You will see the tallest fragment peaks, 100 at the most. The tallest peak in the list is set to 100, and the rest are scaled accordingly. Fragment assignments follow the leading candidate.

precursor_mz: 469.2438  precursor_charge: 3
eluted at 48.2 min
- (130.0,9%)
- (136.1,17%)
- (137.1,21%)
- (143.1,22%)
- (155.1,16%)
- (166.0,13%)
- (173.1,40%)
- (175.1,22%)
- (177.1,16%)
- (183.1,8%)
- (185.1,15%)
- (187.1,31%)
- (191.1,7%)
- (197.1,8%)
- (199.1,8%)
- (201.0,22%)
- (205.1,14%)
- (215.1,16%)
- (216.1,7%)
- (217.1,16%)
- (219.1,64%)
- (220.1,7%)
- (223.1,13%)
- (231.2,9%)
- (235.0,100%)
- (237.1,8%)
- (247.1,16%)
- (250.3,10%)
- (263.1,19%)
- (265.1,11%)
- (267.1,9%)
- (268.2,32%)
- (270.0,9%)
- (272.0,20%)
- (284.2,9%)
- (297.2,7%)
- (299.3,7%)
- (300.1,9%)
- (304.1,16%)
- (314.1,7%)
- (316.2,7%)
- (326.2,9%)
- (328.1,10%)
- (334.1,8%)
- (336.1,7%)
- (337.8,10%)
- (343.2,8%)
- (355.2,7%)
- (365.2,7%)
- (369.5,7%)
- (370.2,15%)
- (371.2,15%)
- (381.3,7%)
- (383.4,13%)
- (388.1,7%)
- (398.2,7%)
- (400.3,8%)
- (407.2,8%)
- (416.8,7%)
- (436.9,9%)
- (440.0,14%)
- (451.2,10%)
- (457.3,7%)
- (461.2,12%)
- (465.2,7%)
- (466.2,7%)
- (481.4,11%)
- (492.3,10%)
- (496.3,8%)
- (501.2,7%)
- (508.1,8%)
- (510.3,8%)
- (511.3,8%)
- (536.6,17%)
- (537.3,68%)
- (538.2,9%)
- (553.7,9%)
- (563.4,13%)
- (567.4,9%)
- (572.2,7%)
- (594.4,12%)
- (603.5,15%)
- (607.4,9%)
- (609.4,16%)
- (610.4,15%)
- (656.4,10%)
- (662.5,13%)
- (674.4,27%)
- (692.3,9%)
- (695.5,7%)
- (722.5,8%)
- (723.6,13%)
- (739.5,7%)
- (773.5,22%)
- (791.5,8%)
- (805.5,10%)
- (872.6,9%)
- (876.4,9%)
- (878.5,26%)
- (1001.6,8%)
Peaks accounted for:
m/z 137.1: y1-H2O
m/z 155.1: y1
m/z 235.0: a2
m/z 263.1: b2
m/z 268.2: y2
m/z 316.2: b3-H2O
m/z 334.1: b3
m/z 337.8: y6++
m/z 365.2: y3-H2O
m/z 383.4: y3
m/z 436.9: y8++
m/z 537.3: y5
m/z 538.2: y5 isotope
m/z 674.4: y6
m/z 773.5: y7
m/z 1001.6: y9
Best candidate: DFAAEVVHPGDLK(+8)
Probability: 99%
Next best: none
Mods: a heavy SILAC label on K13
Molecular formula: C57[13C]6H96N14[15N]2O20
Calculated mass: 1404.7129 Da
Bond coverage: 10 of 12
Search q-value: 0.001
Protein: Tyrosine--tRNA ligase, cytoplasmic (YARS1, P54577)
Residues: 298-310
Measured neutral mass: 1404.710 Da

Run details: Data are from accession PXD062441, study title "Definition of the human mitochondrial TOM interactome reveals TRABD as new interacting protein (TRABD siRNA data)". Species of origin: Homo sapiens. Experimental condition: strain: HEK293 Flp-In T-REx; material: whole cell lysate; medium: SILAC DMEM high glucose with 10% dialyzed FBS; time: 72 h after siRNA transfection; silac mix: TRABD siRNA versus non-targeting siRNA. enzyme=trypsin. Instrument and fragmentation method: Orbitrap Ascend, HCD. Fragments were measured at unit resolution, so match them within 0.5 m/z.